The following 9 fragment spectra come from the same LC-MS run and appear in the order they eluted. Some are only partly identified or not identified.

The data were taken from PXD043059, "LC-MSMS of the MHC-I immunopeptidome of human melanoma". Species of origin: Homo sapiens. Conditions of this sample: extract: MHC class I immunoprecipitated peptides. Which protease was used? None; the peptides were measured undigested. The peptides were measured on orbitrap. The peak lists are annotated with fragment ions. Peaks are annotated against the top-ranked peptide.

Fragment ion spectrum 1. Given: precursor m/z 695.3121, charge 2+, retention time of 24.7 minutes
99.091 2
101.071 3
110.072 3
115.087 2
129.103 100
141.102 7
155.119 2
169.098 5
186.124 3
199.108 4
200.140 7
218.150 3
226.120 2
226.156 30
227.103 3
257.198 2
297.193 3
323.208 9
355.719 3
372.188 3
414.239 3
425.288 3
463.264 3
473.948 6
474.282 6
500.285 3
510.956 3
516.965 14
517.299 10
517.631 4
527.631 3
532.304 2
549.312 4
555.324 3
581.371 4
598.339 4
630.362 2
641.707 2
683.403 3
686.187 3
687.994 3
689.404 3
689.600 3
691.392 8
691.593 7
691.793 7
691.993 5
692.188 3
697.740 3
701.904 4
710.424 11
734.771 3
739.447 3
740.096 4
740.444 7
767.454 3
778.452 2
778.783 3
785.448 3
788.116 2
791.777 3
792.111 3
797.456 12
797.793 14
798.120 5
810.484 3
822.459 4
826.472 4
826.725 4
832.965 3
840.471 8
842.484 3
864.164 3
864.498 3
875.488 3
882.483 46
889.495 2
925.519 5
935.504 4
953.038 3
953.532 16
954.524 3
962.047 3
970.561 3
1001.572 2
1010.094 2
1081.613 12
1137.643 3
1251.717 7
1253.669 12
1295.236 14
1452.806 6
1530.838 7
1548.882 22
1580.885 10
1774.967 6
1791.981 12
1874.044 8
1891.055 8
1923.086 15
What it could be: unassigned

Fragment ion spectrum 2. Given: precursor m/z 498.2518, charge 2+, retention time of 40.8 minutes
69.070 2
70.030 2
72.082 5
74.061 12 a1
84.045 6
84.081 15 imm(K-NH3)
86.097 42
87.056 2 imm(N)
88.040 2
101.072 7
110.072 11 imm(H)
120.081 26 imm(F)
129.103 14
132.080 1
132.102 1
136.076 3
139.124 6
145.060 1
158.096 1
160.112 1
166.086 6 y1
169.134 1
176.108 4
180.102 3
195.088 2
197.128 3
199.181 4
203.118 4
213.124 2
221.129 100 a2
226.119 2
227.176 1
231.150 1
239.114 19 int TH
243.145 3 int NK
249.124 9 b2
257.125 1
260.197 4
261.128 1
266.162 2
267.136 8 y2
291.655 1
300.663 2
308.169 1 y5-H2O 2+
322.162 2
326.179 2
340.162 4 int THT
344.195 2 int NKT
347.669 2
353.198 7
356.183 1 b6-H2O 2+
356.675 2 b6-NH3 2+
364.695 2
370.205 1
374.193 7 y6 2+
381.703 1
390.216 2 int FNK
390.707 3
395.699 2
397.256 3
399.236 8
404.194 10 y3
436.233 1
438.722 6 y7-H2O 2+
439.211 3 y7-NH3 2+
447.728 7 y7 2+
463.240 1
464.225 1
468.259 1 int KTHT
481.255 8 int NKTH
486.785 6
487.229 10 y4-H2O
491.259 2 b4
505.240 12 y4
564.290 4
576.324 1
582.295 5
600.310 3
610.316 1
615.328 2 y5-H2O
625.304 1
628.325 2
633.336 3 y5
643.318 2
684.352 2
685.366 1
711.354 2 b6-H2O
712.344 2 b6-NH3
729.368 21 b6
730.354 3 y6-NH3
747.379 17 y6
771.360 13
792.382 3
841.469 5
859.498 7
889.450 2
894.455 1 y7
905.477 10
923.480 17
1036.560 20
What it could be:
1. TFNKTHTF (0.99)
Calculated monoisotopic mass: 994.4872 Da
Explained intensity: 55%
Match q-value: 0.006
Order not shown by the fragments: none

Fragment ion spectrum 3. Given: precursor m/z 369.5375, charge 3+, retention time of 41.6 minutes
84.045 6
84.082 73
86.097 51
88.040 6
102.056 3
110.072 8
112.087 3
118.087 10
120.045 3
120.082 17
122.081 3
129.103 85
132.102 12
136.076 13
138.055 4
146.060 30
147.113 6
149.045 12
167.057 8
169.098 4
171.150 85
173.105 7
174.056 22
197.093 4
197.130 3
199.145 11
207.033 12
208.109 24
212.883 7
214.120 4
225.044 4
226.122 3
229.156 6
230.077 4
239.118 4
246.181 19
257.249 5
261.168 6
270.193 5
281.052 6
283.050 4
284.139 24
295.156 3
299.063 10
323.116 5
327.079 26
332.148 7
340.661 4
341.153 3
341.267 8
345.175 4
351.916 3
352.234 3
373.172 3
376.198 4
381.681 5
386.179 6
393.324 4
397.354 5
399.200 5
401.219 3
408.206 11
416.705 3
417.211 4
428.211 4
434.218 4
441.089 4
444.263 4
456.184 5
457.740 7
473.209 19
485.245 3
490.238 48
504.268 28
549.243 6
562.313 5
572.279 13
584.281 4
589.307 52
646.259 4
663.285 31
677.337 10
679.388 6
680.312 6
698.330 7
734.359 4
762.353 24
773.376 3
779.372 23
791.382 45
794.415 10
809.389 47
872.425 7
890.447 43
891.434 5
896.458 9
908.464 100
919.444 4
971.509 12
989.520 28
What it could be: unknown

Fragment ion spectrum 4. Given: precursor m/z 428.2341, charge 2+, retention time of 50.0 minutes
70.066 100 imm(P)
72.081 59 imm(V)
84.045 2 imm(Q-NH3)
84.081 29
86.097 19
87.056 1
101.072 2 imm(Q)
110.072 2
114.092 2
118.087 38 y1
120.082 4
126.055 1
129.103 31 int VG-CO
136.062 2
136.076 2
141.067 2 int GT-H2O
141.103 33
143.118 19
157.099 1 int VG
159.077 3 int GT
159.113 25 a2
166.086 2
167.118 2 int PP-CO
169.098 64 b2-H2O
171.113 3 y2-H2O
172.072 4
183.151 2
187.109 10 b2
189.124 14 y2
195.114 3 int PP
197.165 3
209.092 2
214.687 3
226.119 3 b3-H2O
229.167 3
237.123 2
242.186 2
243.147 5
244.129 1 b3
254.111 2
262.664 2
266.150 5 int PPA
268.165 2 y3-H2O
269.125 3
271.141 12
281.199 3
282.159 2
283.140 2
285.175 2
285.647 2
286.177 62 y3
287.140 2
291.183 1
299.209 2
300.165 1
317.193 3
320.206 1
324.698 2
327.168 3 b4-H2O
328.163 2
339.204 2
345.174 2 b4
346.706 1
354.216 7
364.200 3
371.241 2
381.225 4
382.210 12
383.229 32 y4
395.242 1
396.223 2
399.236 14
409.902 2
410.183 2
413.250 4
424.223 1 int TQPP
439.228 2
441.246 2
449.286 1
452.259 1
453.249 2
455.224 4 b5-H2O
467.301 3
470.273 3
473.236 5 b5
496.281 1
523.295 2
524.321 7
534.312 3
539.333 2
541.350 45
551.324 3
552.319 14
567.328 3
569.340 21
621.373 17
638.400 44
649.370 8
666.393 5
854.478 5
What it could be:
1. SVGTQPPAV (0.98)
Calculated monoisotopic mass: 854.4498 Da
Explained intensity: 52%
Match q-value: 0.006
Order not shown by the fragments: S1-V2

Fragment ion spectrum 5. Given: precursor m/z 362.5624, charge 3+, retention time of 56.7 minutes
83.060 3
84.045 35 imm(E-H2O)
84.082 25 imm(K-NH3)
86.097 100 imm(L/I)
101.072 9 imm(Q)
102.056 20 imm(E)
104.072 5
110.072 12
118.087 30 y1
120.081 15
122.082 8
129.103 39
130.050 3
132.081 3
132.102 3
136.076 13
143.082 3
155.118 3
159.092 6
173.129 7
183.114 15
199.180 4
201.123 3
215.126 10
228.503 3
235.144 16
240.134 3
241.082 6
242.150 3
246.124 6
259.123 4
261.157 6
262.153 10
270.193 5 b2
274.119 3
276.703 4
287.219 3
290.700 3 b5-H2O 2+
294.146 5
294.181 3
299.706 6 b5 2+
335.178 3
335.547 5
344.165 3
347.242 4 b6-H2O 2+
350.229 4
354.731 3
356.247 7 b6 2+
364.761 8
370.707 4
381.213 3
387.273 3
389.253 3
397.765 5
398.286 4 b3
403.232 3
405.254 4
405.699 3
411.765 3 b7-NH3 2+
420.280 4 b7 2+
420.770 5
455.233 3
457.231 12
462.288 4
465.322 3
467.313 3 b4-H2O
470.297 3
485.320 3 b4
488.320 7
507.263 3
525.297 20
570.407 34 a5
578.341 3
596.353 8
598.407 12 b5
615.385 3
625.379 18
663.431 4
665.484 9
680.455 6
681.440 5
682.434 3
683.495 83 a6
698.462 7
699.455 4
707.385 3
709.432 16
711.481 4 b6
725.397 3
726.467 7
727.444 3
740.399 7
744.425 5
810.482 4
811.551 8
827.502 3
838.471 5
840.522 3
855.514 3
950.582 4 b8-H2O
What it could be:
1. RLKSIIQEV (0.75)
2. LRKSIGALEV (0.20)
More than one sequence is compatible with the scan.
Looks chimeric with: VLKEIVERV, charge 3, m/z 362.23; its peaks: y3 403.232, b4 470.297, y5 615.385, y6 744.425

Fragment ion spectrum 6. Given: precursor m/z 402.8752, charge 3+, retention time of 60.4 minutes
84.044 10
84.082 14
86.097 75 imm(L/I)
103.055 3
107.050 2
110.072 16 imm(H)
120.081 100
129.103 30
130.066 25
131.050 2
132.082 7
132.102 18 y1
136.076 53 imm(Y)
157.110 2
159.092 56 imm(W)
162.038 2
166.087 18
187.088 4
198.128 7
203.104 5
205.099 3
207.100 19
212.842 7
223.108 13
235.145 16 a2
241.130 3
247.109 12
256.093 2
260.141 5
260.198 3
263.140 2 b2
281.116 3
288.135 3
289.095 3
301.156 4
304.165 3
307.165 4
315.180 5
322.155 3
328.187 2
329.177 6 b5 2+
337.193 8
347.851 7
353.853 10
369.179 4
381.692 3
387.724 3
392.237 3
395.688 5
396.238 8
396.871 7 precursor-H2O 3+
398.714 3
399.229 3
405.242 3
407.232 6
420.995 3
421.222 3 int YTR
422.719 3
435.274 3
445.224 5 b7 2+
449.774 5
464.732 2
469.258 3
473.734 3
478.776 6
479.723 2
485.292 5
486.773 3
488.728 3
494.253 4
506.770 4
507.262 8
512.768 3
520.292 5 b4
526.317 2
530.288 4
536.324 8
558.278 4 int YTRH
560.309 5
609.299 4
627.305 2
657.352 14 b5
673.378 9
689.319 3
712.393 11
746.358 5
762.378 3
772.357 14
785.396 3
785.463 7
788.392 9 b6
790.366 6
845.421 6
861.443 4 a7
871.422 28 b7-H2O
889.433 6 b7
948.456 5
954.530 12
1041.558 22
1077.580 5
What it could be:
1. VYTRHMTWI (0.85)
Calculated monoisotopic mass: 1205.6015 Da
Explained intensity: 36%
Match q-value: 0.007
Order not shown by the fragments: V1-Y2, T3-R4

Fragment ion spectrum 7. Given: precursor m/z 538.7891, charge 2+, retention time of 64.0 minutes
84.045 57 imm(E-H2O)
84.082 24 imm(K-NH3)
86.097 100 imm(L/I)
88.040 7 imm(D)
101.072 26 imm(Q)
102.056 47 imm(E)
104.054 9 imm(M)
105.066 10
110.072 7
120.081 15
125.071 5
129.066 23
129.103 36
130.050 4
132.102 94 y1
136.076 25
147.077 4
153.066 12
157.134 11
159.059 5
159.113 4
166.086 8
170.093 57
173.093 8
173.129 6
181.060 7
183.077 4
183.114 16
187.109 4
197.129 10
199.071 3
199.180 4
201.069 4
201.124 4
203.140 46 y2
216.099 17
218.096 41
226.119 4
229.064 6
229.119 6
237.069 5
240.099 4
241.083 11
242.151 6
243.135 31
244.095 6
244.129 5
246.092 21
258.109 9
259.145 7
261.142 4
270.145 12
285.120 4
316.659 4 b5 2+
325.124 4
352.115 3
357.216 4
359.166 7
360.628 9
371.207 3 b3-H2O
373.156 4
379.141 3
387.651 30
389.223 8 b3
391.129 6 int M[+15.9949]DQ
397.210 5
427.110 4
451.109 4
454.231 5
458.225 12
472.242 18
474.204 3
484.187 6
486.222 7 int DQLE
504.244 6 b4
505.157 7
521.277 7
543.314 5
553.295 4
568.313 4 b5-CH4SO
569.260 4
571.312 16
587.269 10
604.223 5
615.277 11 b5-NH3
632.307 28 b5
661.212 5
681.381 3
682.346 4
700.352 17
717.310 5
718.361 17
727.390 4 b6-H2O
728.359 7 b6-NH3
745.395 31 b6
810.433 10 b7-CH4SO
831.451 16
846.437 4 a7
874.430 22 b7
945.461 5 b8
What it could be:
1. KLM[+15.9949]DQLEAL (0.90)
Calculated monoisotopic mass: 1075.5583 Da
Explained intensity: 44%
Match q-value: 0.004
Order not shown by the fragments: K1-M3

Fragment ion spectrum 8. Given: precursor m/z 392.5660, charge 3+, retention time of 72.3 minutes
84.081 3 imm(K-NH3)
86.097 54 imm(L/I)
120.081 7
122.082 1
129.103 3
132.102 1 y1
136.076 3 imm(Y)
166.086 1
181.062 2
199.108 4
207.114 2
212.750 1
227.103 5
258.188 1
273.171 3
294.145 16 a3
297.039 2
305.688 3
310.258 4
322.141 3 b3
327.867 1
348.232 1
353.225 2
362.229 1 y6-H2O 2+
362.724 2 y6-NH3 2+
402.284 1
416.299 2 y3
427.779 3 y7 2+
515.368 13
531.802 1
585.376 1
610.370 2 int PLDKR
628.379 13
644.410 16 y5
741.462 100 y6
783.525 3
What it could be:
1. GYTIPLDKRL (0.90)
Calculated monoisotopic mass: 1174.6710 Da
Explained intensity: 73%
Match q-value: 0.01
Order not shown by the fragments: G1-T3, L6-D7, K8-R9

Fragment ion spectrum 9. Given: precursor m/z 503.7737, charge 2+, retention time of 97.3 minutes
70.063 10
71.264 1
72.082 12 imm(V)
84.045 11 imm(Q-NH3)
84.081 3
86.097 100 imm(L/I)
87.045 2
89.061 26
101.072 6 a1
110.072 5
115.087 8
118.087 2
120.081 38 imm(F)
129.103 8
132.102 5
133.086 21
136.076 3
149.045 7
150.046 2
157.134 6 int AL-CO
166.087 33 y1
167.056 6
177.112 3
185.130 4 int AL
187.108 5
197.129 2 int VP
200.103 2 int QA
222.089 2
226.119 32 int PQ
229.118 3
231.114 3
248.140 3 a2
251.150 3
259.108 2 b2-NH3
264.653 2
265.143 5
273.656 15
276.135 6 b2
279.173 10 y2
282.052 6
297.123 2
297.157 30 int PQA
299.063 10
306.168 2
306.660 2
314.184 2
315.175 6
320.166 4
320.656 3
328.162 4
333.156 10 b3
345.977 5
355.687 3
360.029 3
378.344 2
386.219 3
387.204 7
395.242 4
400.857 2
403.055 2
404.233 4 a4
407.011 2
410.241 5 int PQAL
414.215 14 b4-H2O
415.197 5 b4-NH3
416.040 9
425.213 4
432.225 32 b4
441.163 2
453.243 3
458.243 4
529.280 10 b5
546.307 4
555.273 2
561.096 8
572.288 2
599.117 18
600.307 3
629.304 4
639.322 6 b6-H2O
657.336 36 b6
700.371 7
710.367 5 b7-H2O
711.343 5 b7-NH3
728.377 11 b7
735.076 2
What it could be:
1. QFGVPQALF (0.98)
Calculated monoisotopic mass: 1005.5284 Da
Explained intensity: 59%
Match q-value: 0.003
Order not shown by the fragments: Q1-F2